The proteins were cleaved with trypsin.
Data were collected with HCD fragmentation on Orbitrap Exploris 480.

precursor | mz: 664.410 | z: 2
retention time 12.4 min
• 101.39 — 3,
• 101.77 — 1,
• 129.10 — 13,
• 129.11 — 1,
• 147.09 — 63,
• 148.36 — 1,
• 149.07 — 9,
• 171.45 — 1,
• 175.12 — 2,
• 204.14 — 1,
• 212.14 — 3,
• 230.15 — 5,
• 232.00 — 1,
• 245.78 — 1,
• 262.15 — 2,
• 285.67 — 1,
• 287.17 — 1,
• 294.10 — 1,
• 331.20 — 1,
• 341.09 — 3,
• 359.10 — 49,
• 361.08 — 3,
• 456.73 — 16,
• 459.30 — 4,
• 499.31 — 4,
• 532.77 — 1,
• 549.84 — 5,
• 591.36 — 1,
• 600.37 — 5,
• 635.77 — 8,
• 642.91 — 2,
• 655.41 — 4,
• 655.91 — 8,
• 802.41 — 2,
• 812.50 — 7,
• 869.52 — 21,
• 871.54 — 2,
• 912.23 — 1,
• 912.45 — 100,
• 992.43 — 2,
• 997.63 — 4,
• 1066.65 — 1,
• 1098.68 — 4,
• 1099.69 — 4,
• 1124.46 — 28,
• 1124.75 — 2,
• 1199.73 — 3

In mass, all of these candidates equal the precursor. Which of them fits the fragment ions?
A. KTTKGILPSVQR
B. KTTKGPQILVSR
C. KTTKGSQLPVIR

B = KTTKGPQILVSR. Tally of matched b and y ions: 12 for A, 14 for B and 12 for C.

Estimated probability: 0.99
Assignments:
y8	869.52
y7	812.50
y10^2+	549.84
y11^2+	600.37
b2	230.15
b4	459.30
y10 isotope	1099.69
y10	1098.68
y9^2+	499.31
y9	997.63
p-H2O^2+	655.41
y11	1199.73
b2-H2O	212.14
y2	262.15
y1	175.12
b3	331.20
y11-H2O^2+	591.36
b10	1066.65